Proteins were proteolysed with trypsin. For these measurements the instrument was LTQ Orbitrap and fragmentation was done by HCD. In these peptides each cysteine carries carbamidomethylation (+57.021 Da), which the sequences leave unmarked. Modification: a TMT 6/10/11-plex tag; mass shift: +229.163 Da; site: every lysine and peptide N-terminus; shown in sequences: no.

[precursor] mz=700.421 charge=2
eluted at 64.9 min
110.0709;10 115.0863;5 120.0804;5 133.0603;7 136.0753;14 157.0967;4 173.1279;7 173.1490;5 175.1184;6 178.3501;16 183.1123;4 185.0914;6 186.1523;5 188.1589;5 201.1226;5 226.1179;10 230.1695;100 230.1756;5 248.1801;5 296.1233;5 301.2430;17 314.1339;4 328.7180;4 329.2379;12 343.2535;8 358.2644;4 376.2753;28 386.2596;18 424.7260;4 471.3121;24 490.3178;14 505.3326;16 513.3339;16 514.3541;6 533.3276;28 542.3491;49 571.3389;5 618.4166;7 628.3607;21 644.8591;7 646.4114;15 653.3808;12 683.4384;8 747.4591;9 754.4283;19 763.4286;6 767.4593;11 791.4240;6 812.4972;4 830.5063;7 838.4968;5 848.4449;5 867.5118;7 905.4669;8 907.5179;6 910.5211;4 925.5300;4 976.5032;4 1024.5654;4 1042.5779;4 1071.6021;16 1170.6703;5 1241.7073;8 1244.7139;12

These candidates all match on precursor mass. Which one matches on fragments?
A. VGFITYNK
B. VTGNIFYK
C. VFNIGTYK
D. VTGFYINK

A = VGFITYNK. b and y ions with a match: 13 for A, 4 for B, 4 for C and 6 for D.

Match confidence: 99%
Explained peaks:
- imm(F), 120.0804
- imm(Y), 136.0753
- tag ion, 230.1695
- a1, 301.2430
- b1, 329.2379
- a2, 358.2644
- y1, 376.2753
- b2, 386.2596
- y2, 490.3178
- a3, 505.3326
- b3, 533.3276
- a4, 618.4166
- b4, 646.4114
- y3, 653.3808
- b5, 747.4591
- y4, 754.4283
- y5, 867.5118
- b6, 910.5211
- b7, 1024.5654
- y7, 1071.6021